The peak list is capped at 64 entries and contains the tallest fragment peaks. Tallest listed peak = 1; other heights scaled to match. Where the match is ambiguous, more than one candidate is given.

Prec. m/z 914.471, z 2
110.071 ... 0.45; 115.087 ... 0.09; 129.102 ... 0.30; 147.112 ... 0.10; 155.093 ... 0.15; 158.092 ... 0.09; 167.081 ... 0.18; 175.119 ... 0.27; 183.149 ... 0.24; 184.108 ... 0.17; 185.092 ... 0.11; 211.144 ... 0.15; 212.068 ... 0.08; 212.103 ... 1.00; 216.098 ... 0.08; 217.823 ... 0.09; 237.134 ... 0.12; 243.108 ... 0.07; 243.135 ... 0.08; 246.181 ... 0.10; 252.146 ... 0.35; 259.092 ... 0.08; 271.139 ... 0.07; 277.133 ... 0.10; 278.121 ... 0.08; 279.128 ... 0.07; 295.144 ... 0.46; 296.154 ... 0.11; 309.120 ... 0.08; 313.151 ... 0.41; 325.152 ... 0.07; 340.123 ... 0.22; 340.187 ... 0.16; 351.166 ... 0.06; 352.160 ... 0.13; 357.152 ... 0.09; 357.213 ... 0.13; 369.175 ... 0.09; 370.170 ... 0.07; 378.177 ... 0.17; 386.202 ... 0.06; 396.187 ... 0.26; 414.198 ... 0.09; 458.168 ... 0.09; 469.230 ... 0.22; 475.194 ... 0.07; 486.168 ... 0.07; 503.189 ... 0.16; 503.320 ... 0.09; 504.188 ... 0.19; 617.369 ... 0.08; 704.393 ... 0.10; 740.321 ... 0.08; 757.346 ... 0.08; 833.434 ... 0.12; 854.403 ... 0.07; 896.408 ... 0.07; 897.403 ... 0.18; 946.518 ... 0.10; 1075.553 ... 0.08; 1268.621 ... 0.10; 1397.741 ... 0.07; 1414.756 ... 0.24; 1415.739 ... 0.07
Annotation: y1 +K (147.112), y2 +V (246.181), y4 +KE (503.320), y5 +N (617.369), y6 +S (704.393), y7 +E (833.434), y8 +I (946.518), y9 +E (1075.553), y12 +PLE (1414.756), b2 +PN (212.103), b3 +T (313.151), b4 +T (414.198), y1-H2O (129.102), y3-H2O (357.213), b3-H2O (295.144), b4-H2O (396.187), a2 (184.108), a4 (386.202), PLE internal (340.187), PLEE internal (469.230)
Call: PNTTPLEEIESNKEVK (0.99)
Intensity explained: 44% | Bond coverage: 11 of 15 | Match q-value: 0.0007 | Protein match: GMP synthase [glutamine-hydrolyzing] subunit A (guaAA, Q58970) | Protein positions: 30-45 | Observed mass: 1826.927 Da | Cleavage: one end was not made by the enzyme | Stretches of unproven order: P1-N2, P5-E7, K13-E14

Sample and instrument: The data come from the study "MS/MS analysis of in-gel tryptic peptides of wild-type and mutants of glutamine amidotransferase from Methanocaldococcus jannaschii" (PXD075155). The sample is from Methanocaldococcus jannaschii. Proteins were cut into peptides with trypsin. These spectra were measured on Q Exactive HF.